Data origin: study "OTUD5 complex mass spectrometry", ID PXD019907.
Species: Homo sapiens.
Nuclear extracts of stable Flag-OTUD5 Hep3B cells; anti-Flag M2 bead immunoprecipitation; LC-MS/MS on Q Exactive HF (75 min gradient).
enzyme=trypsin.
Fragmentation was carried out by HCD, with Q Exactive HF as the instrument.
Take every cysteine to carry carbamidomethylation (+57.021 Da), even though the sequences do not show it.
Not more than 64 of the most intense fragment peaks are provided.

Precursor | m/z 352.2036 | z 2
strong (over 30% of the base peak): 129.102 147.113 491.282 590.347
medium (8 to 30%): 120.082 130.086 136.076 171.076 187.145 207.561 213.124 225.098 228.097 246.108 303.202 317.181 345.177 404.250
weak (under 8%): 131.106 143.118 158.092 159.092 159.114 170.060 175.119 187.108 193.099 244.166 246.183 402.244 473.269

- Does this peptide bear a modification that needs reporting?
  Yes. Reportable: acetylation on the N-terminus.

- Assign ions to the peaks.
  y1 +K at 147.113 | y2 +V at 246.183 | y3 +G at 303.202 | y4 +T at 404.250 | y5 +S at 491.282 | y6 +V at 590.347 | b2 +(+42.01)-AV at 213.124 | y1-H2O at 129.102 | y1-NH3 at 130.086 | y5-H2O at 473.269 | internal-VS-CO at 159.114 | internal-VS at 187.108 | internal-STG-H2O at 228.097 | internal-STG at 246.108 | internal-VSTG at 345.177

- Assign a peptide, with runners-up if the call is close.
  1. (+42.01)-AVSTGVK 99%